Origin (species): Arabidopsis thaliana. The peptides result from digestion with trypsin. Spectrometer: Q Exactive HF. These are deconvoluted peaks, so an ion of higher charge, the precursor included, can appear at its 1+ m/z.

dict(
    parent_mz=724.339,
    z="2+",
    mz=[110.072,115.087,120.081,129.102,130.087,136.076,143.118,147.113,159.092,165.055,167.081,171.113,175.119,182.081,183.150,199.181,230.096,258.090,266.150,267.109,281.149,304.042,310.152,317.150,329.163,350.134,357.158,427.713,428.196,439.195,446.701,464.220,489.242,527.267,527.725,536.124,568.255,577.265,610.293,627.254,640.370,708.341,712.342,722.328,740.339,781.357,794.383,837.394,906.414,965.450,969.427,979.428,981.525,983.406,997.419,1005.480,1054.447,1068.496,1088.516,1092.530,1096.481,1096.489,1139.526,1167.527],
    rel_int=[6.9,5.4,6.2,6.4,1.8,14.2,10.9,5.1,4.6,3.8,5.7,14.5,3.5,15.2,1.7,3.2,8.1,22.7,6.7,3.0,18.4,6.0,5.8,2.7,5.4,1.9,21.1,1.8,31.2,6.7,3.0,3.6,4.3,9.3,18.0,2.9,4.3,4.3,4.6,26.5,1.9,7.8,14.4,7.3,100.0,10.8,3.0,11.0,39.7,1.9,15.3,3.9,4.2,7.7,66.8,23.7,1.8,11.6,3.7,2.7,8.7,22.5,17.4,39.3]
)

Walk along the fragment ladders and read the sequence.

The precursor's neutral mass is 1446.663 Da, given m/z 724.339 and charge 2+.

y ladder as read from the C-terminus, with water plus a proton (19.018) as the base:
y1 182.081: +163.063 = Y
y2 281.149: +99.068 = V
y? 708.341: +427.192 = residues left unassigned
From the last y ion to the intact peptide (MH+): 739.33 = residues left unassigned

b ions in order from the N-terminus, measured from a proton (1.007):
b? 310.152: +309.145 = residues left unassigned
b? 439.195: +129.043 = E
b? 627.254: +188.059 = a gap that may be G + M (this step gives no order)
b? 740.339: +113.085 = L/I
b? 837.394: +97.055 = P
b? 997.419: +160.025 = C(+57.02)
b? 1096.489: +99.070 = V
b? 1167.527: +71.038 = A
What remains between the final b ion and the whole peptide (MH+, less water)? 262.13 = a gap that may be V + Y (this step gives no order)

What the steps support is {309.145}E{188.059}LPC[+57.0215]VAVY; they leave the rest open. Leu and Ile weigh the same, so both are written L.

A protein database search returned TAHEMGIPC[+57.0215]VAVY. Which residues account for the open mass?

- TAH: calculated 309.144, observed 309.145
- MG: calculated 188.062, observed 188.059
Total: 1446.664 Da calculated, 1446.663 Da from the precursor.

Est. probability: 0.99
What each peak is: 110.072 -> immonium H, 136.076 -> immonium Y, 143.118 -> int. GI-CO, 171.113 -> int. GI, 182.081 -> y1, 230.096 -> int. PC[+57.0215]-CO, 258.090 -> int. PC[+57.0215], 267.109 -> int. HE, 281.149 -> y2, 310.152 -> b3, 357.158 -> int. PC[+57.0215]V, 428.196 -> int. GIPC[+57.0215], 439.195 -> b4, 527.267 -> int. PC[+57.0215]VAV, 627.254 -> b6, 708.341 -> y6, 712.342 -> a7, 722.328 -> b7-H2O, 740.339 -> b7, 837.394 -> b8, 969.427 -> a9, 997.419 -> b9, 1068.496 -> a10, 1096.489 -> b10, 1139.526 -> a11, 1167.527 -> b11